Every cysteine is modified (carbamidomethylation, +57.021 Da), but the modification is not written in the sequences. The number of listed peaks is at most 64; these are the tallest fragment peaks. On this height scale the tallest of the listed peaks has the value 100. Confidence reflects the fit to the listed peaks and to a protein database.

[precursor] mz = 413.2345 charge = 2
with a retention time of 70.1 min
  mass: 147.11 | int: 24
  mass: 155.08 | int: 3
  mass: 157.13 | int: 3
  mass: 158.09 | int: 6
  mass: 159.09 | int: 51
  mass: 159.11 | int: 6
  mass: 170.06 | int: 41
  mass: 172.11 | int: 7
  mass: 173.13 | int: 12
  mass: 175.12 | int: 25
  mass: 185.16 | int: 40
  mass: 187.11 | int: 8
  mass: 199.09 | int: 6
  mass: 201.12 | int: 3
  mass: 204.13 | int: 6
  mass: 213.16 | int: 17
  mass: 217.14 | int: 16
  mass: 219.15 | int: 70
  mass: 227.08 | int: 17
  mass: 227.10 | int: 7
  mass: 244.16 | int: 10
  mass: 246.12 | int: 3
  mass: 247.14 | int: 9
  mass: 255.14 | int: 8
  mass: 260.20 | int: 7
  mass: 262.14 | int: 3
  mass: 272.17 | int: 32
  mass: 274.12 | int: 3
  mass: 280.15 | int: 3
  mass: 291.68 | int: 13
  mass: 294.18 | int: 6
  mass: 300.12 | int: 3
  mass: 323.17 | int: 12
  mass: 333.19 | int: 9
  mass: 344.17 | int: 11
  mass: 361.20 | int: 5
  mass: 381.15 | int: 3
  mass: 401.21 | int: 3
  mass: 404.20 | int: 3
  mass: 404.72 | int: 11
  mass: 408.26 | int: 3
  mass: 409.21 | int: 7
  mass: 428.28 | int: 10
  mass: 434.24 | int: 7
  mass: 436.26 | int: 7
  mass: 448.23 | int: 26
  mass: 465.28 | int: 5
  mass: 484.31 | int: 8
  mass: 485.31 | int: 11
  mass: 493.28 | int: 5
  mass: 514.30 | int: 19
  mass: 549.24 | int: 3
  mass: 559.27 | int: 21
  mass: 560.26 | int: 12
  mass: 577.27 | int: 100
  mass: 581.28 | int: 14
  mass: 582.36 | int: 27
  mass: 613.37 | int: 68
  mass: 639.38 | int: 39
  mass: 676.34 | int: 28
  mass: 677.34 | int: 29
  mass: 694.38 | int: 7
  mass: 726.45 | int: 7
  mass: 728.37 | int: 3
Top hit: WGPGPALK
Confidence: confident, 99%
Competing matches: nothing close
Mods: none; Elemental formula: C40H60N10O9; Monoisotopic mass: 824.4545 Da; Share of listed intensity explained: 19%; Bonds covered: 6 of 7; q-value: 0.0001; From protein: Thiamine ABC transporter substrate-binding protein (B9G79_15440, A0A1Z3NBN7); Organism: Bdellovibrio bacteriovorus; Precursor neutral mass: 824.454 Da
Annotated peaks:
  mass: 147.11 | int: 24 | ion: y1+
  mass: 155.08 | int: 3 | ion: n/a
  mass: 157.13 | int: 3 | ion: n/a
  mass: 158.09 | int: 6 | ion: n/a
  mass: 159.09 | int: 51 | ion: imm(W)
  mass: 159.11 | int: 6 | ion: n/a
  mass: 170.06 | int: 41 | ion: n/a
  mass: 172.11 | int: 7 | ion: n/a
  mass: 173.13 | int: 12 | ion: n/a
  mass: 175.12 | int: 25 | ion: n/a
  mass: 185.16 | int: 40 | ion: n/a
  mass: 187.11 | int: 8 | ion: n/a
  mass: 199.09 | int: 6 | ion: n/a
  mass: 201.12 | int: 3 | ion: n/a
  mass: 204.13 | int: 6 | ion: n/a
  mass: 213.16 | int: 17 | ion: n/a
  mass: 217.14 | int: 16 | ion: n/a
  mass: 219.15 | int: 70 | ion: n/a
  mass: 227.08 | int: 17 | ion: n/a
  mass: 227.10 | int: 7 | ion: n/a
  mass: 244.16 | int: 10 | ion: n/a
  mass: 246.12 | int: 3 | ion: n/a
  mass: 247.14 | int: 9 | ion: n/a
  mass: 255.14 | int: 8 | ion: n/a
  mass: 260.20 | int: 7 | ion: y2+
  mass: 262.14 | int: 3 | ion: n/a
  mass: 272.17 | int: 32 | ion: n/a
  mass: 274.12 | int: 3 | ion: n/a
  mass: 280.15 | int: 3 | ion: n/a
  mass: 291.68 | int: 13 | ion: y6++
  mass: 294.18 | int: 6 | ion: n/a
  mass: 300.12 | int: 3 | ion: n/a
  mass: 323.17 | int: 12 | ion: n/a
  mass: 333.19 | int: 9 | ion: n/a
  mass: 344.17 | int: 11 | ion: n/a
  mass: 361.20 | int: 5 | ion: n/a
  mass: 381.15 | int: 3 | ion: n/a
  mass: 401.21 | int: 3 | ion: n/a
  mass: 404.20 | int: 3 | ion: n/a
  mass: 404.72 | int: 11 | ion: parent-NH3++
  mass: 408.26 | int: 3 | ion: n/a
  mass: 409.21 | int: 7 | ion: n/a
  mass: 428.28 | int: 10 | ion: y4+
  mass: 434.24 | int: 7 | ion: n/a
  mass: 436.26 | int: 7 | ion: n/a
  mass: 448.23 | int: 26 | ion: n/a
  mass: 465.28 | int: 5 | ion: n/a
  mass: 484.31 | int: 8 | ion: n/a
  mass: 485.31 | int: 11 | ion: y5+
  mass: 493.28 | int: 5 | ion: n/a
  mass: 514.30 | int: 19 | ion: n/a
  mass: 549.24 | int: 3 | ion: n/a
  mass: 559.27 | int: 21 | ion: n/a
  mass: 560.26 | int: 12 | ion: n/a
  mass: 577.27 | int: 100 | ion: n/a
  mass: 581.28 | int: 14 | ion: n/a
  mass: 582.36 | int: 27 | ion: y6+
  mass: 613.37 | int: 68 | ion: n/a
  mass: 639.38 | int: 39 | ion: y7+
  mass: 676.34 | int: 28 | ion: n/a
  mass: 677.34 | int: 29 | ion: n/a
  mass: 694.38 | int: 7 | ion: n/a
  mass: 726.45 | int: 7 | ion: n/a
  mass: 728.37 | int: 3 | ion: n/a
Probably co-isolated: VIVLEPR, charge 2, m/z 413.26; its peaks: y1+ 175.12, b2+ 213.16, y2+ 272.17, y3+ 401.21, y4+ 514.30, y5+ 613.37, y6+ 726.45

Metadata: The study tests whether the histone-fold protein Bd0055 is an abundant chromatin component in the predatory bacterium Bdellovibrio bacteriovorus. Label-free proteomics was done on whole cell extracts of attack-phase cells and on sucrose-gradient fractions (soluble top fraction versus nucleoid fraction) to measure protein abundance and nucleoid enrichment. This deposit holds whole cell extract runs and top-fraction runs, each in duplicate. Proteolytic enzyme: trypsin. Fragmentation type: HCD.